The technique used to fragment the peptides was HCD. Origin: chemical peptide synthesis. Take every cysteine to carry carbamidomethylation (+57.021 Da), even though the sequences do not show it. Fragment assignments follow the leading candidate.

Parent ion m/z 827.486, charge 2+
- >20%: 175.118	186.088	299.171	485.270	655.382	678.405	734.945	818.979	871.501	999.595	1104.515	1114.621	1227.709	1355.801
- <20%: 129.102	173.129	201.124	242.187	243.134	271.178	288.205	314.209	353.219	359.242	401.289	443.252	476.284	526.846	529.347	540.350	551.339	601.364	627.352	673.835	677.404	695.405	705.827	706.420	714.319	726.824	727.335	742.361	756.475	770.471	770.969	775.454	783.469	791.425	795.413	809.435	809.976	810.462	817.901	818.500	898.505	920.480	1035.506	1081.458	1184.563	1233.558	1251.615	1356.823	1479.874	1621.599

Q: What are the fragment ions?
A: 175.118: y1 +R | 288.205: y2 +L | 401.289: y3 +I | 529.347: y4 +Q | 756.475: y6 +NL | 871.501: y7 +D | 999.595: y8 +K | 1114.621: y9 +D | 1227.709: y10 +L | 1355.801: y11 +K | 678.405: y11^2+ | 734.945: y12^2+ +L | 770.471: y13^2+ +A | 186.088: b2 +NA | 299.171: b3 +L | 540.350: b5 +KL | 655.382: b6 +D | 783.469: b7 +K | 898.505: b8 +D | 627.352: b11^2+ +NLQ | 1479.874: b13 +IL | 271.178: a3 | 818.979: precursor-NH3^2+ | 242.187: int. LK | 770.969: y13^2+ isotope

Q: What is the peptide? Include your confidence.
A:
#1 NALKLDKDNLQILR: firm

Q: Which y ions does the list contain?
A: y1, y2, y3, y4, y6, y7, y8, y9, y10, y11, y12 and y13.

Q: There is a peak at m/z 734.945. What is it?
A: Peak m/z 734.945 -> y12^2+: the last 12 residues (LKLDKDNLQILR), charge 2+.

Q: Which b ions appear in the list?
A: b2, b3, b5, b6, b7, b8, b11 and b13.